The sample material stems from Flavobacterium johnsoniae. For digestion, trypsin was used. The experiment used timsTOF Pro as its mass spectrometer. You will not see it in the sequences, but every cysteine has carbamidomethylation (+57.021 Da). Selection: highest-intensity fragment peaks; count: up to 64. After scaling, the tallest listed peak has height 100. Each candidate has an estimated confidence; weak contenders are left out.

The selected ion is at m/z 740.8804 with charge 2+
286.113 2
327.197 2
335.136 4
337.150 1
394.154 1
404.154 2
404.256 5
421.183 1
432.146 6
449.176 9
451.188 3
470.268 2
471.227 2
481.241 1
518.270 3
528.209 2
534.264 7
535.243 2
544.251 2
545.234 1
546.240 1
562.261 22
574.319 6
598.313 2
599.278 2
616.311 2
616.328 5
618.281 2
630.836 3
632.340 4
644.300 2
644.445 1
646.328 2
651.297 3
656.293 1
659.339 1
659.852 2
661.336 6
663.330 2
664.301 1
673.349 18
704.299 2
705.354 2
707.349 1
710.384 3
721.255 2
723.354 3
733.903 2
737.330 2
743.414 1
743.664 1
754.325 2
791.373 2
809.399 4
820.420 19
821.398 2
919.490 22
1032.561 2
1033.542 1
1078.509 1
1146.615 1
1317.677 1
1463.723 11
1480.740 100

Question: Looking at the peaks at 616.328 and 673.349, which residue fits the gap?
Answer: Subtraction gives 57.021, which matches the residue mass of glycine (G) (57.021).

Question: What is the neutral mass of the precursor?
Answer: 1479.746 Da, calculated as (m/z − 1.00728) × 2.

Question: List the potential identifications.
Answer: YGNNIVFGPDKEK
Estimated confidence: 0.99

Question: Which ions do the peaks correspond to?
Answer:
404.256 y3
616.328 y5
673.349 y6
820.420 y7
919.490 y8
1032.561 y9
1146.615 y10
630.836 y11 2+
1317.677 y12
659.339 y12 2+
335.136 b3
449.176 b4
562.261 b5
661.336 b6
598.313 y5-H2O
432.146 b4-NH3
544.251 b5-H2O
545.234 b5-NH3
644.300 b6-NH3
791.373 b7-NH3
421.183 a4
534.264 a5
1480.740 p
286.113 internal GNN